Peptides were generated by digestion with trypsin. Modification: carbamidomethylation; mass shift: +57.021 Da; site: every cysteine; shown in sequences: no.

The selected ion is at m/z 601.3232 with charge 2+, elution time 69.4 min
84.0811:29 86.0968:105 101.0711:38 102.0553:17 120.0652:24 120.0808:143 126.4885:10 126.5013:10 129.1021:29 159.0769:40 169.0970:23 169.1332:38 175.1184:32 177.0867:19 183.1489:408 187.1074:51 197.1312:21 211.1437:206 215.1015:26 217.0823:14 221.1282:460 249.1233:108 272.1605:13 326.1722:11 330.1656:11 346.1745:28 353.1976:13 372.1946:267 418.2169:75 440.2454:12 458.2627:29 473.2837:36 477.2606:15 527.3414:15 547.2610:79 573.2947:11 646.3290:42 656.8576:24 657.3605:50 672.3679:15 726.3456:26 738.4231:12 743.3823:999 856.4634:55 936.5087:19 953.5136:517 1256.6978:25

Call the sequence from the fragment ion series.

The neutral mass is 1200.632 Da for the 2+ precursor at m/z 601.3232.

The y-ion series, read from the C-terminus, with a start of 19.018 (water plus a proton):
y1 175.1184: +156.1006 = R
y3 418.2169: +243.0985 = a gap that fits D + Q, or E + N, or G + W (order open)
y4 547.2610: +129.0441 = E
y5 646.3290: +99.0680 = V
y6 743.3823: +97.0533 = P
y7 856.4634: +113.0811 = L/I
y8 953.5136: +97.0502 = P
Remaining mass between the last y ion and MH+: 248.13 = a gap that fits F + T (order open)

b series read N-terminus first; origin at a proton (1.007):
b2 249.1233: +248.1160 = a gap that fits F + T (order open)
b3 346.1745: +97.0512 = P

Combined: (248.1160 Da)PLPVE(243.0985 Da)R. These steps give only the mass of each gap. Read L as L or I.

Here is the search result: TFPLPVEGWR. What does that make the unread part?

248.1160: TF, 248.116 by calculation
243.0985: GW, 243.101 by calculation
The peptide's calculated mass is 1200.629 Da.

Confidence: 0.99
Marked peaks: {"175.1184": "y1", "418.2169": "y3", "547.2610": "y4", "646.3290": "y5", "743.3823": "y6", "372.1946": "y6^2", "856.4634": "y7", "953.5136": "y8", "477.2606": "y8^2", "249.1233": "b2", "346.1745": "b3", "726.3456": "y6-NH3", "221.1282": "a2", "183.1489": "internal PL-CO", "211.1437": "internal PL", "326.1722": "internal PVE", "86.0968": "L/I immonium", "102.0553": "E immonium", "120.0808": "F immonium"}